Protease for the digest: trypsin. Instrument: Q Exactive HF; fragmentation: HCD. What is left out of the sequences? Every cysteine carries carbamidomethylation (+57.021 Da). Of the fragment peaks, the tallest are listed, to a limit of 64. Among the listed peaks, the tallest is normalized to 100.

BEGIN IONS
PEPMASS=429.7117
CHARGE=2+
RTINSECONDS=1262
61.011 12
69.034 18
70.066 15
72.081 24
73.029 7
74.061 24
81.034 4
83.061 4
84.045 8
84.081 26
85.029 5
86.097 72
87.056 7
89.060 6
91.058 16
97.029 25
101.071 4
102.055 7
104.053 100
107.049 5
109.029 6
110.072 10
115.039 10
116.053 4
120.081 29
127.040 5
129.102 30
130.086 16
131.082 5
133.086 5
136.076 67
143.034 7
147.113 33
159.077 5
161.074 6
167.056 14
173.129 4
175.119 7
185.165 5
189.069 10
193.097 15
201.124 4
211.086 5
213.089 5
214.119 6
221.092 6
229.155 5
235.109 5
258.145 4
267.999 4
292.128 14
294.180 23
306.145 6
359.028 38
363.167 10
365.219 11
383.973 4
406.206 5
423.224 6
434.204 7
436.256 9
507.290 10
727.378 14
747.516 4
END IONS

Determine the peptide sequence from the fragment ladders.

The uncharged mass of the precursor at m/z 429.7117 (2+) is 857.409 Da.

y ladder as read from the C-terminus, with water plus a proton (19.018) as the base:
y1 147.113: +128.095 = K
y2 294.180: +147.067 = F
y3 365.219: +71.039 = A
y4 436.256: +71.037 = A
y5 507.290: +71.034 = A
y7 727.378: +220.088 = possibly G + Y (order not shown)
From the last y ion to the whole peptide (MH+): 131.04 = M

These singly charged ions give only part of the sequence: M{220.088}AAAFK.

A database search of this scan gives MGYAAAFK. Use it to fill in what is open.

- GY: calculated 220.085, observed 220.088
Its calculated mass is 857.411 Da, and the precursor gives 857.409.

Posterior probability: 99%
Peak labels:
- immonium M, 104.053
- immonium Y, 136.076
- y_1, 147.113
- y_1-H2O, 129.102
- immonium F, 120.081
- immonium K-NH3, 84.081
- y_2, 294.180
- y_1-NH3, 130.086
- y_7, 727.378
- internal GYA, 292.128
- y_3, 365.219
- b_2, 189.069
- internal GYAA, 363.167
- y_5, 507.290
- y_4, 436.256
- a_2, 161.074
- internal AAA, 214.119
- internal YAA, 306.145